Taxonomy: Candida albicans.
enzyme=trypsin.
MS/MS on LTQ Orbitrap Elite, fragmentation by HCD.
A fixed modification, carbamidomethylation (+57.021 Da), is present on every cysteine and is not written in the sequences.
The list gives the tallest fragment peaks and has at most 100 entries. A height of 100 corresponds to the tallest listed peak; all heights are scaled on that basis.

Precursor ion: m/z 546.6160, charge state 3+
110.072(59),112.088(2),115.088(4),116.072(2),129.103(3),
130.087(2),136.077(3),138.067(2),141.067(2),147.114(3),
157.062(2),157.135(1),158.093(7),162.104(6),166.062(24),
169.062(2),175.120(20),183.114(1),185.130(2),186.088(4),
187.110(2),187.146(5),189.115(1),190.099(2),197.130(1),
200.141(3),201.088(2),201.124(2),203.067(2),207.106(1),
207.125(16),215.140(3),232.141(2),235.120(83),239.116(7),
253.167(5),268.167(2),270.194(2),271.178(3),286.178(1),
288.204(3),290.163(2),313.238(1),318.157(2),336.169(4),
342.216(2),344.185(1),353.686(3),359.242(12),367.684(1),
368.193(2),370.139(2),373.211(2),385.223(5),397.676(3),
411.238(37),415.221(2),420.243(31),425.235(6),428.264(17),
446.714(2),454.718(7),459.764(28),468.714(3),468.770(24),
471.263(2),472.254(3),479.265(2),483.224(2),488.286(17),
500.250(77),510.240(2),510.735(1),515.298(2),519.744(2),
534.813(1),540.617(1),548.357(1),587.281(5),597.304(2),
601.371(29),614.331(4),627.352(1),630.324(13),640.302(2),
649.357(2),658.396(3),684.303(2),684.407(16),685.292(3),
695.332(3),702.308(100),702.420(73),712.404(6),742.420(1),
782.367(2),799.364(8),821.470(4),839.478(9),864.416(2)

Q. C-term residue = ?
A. R, that is, arginine.

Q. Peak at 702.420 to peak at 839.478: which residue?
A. The separation is 137.058, consistent with histidine (H) at residue mass 137.059.

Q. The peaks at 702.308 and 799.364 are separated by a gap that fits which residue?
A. Gap: 97.056 | Match: proline (P) | Residue mass: 97.053

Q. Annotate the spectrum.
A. 175.12: y1, 288.20: y2, 359.24: y3, 488.29: y4, 601.37: y5, 702.42: y6, 839.48: y7, 420.24: y7^2+, 468.77: y8^2+, 479.27: y12^3+, 203.07: b2, 472.25: b4, 587.28: b5, 702.31: b6, 799.36: b7, 468.71: b8^2+, 640.30: b11^2+, 158.09: y1-NH3, 270.19: y2-H2O, 271.18: y2-NH3, 342.22: y3-NH3, 471.26: y4-NH3, 684.41: y6-H2O, 821.47: y7-H2O, 411.24: y7-H2O^2+, 459.76: y8-H2O^2+, 684.30: b6-H2O, 540.62: precursor-H2O^3+, 157.14: int(AL-CO), 185.13: int(AL), 187.15: int(TI-CO), 197.13: int(TI-H2O), 201.09: int(EA), 207.13: int(PH-CO), 215.14: int(TI), 235.12: int(PH), 239.12: int(HT), 318.16: int(PHT-H2O), 336.17: int(PHT), 344.19: int(TIE), 385.22: int(DLR), 415.22: int(TIEA), 500.25: int(DLRD), 110.07: imm(H), 112.09: imm(R-NH3)

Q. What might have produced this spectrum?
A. SDLRDDPHTIEALR (almost certain)